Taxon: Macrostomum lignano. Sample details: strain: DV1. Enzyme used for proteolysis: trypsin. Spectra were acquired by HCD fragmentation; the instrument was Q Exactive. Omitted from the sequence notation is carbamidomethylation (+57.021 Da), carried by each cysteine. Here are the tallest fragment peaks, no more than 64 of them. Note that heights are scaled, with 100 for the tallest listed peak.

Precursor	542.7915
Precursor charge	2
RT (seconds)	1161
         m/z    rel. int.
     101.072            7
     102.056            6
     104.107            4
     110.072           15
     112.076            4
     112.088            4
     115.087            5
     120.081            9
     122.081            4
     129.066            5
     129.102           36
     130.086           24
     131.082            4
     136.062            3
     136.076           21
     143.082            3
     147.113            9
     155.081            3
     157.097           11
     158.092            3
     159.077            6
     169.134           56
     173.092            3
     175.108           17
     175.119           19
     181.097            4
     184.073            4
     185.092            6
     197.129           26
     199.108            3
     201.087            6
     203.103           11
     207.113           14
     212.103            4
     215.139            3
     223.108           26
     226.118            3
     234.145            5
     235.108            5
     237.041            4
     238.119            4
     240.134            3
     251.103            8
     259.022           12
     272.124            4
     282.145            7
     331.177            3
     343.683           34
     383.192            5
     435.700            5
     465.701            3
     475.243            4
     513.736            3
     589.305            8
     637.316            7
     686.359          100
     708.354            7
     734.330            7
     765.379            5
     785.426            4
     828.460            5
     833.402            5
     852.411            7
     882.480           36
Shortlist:
  TTPVPSQAQR	0.99
Mods: none
Chemical formula: C45H77N15O16
Backbone bonds with an ion: 5 of 9
Observed mass: 1083.568 Da
Interpreted peaks: 101.072 is Q immonium, 112.088 is R-17 immonium, 158.092 is y1-17, 175.108 is a2, 175.119 is y1, 185.092 is b2-18, 203.103 is b2, 282.145 is b3-18, 343.683 is y6^2+, 589.305 is y5, 686.359 is y6, 765.379 is b8-17, 785.426 is y7, 882.480 is y8